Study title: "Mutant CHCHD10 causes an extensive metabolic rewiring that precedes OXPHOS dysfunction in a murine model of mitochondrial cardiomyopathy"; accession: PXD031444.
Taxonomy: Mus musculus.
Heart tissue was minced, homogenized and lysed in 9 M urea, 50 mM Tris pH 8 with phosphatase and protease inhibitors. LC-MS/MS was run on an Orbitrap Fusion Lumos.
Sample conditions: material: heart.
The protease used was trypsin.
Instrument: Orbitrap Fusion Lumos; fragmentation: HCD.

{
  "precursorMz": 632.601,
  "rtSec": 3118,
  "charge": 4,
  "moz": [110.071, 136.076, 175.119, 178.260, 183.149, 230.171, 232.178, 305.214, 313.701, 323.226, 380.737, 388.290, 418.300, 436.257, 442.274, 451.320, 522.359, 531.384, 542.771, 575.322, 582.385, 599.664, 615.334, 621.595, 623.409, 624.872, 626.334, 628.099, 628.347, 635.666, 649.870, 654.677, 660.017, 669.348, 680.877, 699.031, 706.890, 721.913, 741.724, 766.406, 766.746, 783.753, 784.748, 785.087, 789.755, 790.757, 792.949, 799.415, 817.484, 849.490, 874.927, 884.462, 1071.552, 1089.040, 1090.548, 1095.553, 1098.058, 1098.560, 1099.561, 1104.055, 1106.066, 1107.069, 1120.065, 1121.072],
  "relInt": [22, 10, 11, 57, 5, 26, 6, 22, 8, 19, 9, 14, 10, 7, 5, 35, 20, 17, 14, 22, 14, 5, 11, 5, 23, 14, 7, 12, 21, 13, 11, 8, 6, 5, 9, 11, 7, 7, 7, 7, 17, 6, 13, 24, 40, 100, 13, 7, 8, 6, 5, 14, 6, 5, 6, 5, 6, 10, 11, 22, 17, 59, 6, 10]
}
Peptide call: unidentified